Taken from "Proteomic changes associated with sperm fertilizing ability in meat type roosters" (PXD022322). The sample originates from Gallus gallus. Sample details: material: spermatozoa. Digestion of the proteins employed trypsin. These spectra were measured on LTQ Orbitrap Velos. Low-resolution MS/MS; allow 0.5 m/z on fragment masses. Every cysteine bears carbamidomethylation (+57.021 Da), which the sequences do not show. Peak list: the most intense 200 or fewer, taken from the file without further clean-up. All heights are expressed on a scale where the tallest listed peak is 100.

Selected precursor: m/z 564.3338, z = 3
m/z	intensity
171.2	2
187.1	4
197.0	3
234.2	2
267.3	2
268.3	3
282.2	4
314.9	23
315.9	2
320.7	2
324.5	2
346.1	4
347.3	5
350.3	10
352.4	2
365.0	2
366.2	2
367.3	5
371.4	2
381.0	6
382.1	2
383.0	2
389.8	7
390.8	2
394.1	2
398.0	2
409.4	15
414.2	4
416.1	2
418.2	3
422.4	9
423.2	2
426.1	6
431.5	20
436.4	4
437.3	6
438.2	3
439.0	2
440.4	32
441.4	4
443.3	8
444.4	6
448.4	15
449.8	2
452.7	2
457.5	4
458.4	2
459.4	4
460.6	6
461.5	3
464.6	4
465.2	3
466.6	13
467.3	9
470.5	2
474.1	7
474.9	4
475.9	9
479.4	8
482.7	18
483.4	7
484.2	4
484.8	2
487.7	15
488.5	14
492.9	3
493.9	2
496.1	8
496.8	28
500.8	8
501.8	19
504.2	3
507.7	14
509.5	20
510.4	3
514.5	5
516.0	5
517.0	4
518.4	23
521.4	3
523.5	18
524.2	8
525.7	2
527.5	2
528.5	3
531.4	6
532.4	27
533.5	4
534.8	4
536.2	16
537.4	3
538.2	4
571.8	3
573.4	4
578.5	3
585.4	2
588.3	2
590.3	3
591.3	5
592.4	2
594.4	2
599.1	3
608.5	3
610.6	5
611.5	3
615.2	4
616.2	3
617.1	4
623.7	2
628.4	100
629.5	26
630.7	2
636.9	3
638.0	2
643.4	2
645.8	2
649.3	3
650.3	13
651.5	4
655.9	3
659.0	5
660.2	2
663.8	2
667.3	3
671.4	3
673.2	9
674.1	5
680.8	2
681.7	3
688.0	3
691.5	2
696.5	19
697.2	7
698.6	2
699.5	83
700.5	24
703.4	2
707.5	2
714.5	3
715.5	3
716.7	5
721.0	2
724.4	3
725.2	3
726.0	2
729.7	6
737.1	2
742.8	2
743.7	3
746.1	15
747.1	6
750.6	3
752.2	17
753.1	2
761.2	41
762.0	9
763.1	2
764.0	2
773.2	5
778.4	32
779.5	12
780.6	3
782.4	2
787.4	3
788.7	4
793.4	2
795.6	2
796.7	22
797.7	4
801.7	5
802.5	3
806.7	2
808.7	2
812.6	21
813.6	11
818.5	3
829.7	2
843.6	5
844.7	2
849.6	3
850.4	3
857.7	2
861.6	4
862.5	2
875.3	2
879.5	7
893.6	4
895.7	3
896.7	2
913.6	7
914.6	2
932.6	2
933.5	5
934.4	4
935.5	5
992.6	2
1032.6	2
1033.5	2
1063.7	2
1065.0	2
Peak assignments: 234.2 y2 +SK; 347.3 y3 +I; 531.4 y5 +AL; 628.4 y6 +P; 314.9 y6^2; 699.5 y7 +A; 350.3 y7^2; 812.6 y8 +I; 913.6 y9 +T; 696.5 y13^2; 761.2 y14^2 +E; 507.7 y14^3; 437.3 b4; 536.2 b5 +V; 650.3 b6 +N; 778.4 b7 +K; 879.5 b8 +T; 440.4 b8^2; 992.6 b9 +I; 496.8 b9^2; 1063.7 b10 +A; 532.4 b10^2; 673.2 b13^2 +PAL; 443.3 y4-NH3; 448.4 y9-H2O^2; 431.5 b8-H2O^2; 523.5 b10-H2O^2; 438.2 b4 13C; 537.4 b5 13C; 629.5 y6 13C; 651.5 b6 13C; 700.5 y7 13C; 779.5 b7 13C; 813.6 y8 13C; 914.6 y9 13C
Rank 1: AVEHVNKTIAPALISK
Estimated probability: 0.99
Monoisotopic mass: 1689.9778 Da
Share of listed intensity explained: 48%
Backbone bonds with an ion: 12 of 15
Neutral mass: 1689.980 Da
Stretches of unproven order: A1-V2, A12-L13, S15-K16